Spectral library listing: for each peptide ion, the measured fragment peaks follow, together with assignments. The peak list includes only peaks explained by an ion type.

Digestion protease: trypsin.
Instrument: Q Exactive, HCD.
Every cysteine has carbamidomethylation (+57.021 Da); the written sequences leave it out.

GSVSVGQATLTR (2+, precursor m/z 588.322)
84.045=52 imm Q-17
86.097=347 imm L/I
101.071=74 imm Q
129.102=295 int VG-28
145.060=65 b_2
157.096=40 int VG
158.092=26 y_1-17
159.112=137 int SV-28
175.118=154 y_1
186.087=79 int GQ
187.106=155 int SV
187.144=47 int TL-28
200.102=32 int QA
215.138=59 int TL
216.135=39 a_3
226.118=225 b_3-18
244.128=68 b_3
257.124=41 int GQA
276.165=35 y_2
285.155=31 int VGQ
313.150=287 b_4-18
331.160=81 b_4
389.248=59 y_3
490.296=78 y_4
561.334=196 y_5
579.810=31 precursor-17^2
672.366=42 y_6-17
689.390=111 y_6
746.412=999 y_7
845.482=275 y_8
932.512=503 y_9
Match confidence: 99%

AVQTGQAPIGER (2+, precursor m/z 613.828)
86.097=417 imm L/I
101.071=985 imm Q
143.118=756 a_2
171.112=485 b_2
175.119=378 y_1
287.132=329 y_2-17
519.768=633 y_10-18^2
571.317=762 y_5
642.357=562 y_6
770.415=325 y_7
827.436=811 y_8
928.476=999 y_9
1056.541=368 y_10
Match confidence: 99%

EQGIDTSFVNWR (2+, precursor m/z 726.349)
101.071=89 imm Q
102.055=179 a_1
120.080=529 imm F
143.117=369 int GI-28
171.111=192 int GI
175.118=273 y_1
217.079=98 int DT
235.105=88 int SF
240.097=448 b_2-18
258.108=183 b_2
297.117=352 b_3-18
475.243=226 y_3
574.303=179 y_4
721.376=289 y_5
808.406=345 y_6
909.449=618 y_7
1024.480=999 y_8
1194.594=453 y_10
Match confidence: 99%

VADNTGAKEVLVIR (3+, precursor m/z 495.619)
129.065=45 int GA
143.117=540 a_2
158.092=51 y_1-17
159.076=67 int TG
171.112=274 b_2
175.118=305 y_1
187.071=65 int AD
200.139=61 int AK
216.097=83 int NT
230.077=122 int DN
271.175=45 y_2-17
273.118=34 int NTG
288.203=98 y_2
301.113=36 int ADN
331.121=40 int DNT
387.271=171 y_3
428.781=78 y_7^2
492.809=83 y_9^2
500.353=238 y_4
543.336=217 y_10^2
591.350=96 y_11-18^2
599.420=271 y_5
600.353=232 y_11^2
648.862=89 y_12-18^2
649.365=117 y_12-17^2
657.872=522 y_12^2
684.390=118 y_13-18^2
684.878=186 y_13-17^2
693.388=999 y_13^2
728.463=493 y_6
856.558=318 y_7
886.431=55 b_9
927.599=143 y_8
984.618=370 y_9
1085.660=87 y_10
Match confidence: 99%